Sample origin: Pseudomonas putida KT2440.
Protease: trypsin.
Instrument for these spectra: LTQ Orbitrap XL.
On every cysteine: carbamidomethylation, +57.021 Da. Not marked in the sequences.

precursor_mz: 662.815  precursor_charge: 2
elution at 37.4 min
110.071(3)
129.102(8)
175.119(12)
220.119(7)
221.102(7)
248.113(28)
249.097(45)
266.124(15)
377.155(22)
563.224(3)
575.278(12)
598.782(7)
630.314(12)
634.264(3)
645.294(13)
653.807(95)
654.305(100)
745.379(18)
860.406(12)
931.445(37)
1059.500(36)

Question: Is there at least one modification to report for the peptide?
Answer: None.

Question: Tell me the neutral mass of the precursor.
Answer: Applying (m/z − 1.00728) × 2 yields 1323.615 Da.

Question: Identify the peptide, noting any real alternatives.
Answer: QHQADAVAEAER
Conf.: very high
Lower-ranked matches: nothing close

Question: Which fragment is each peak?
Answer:
ion	m/z
immonium H	110.07
y1	175.12
b2-18	248.11
b2-17	249.10
b2	266.12
b3-17	377.16
b5-17	563.22
y5	575.28
y11^2	598.78
b6-17	634.26
p-18^2	653.81
p-17^2	654.31
y7	745.38
y8	860.41
y9	931.45
y10	1059.50

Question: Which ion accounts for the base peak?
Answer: What appears at m/z 654.305 is p-17^2, namely the whole peptide after loss of ammonia.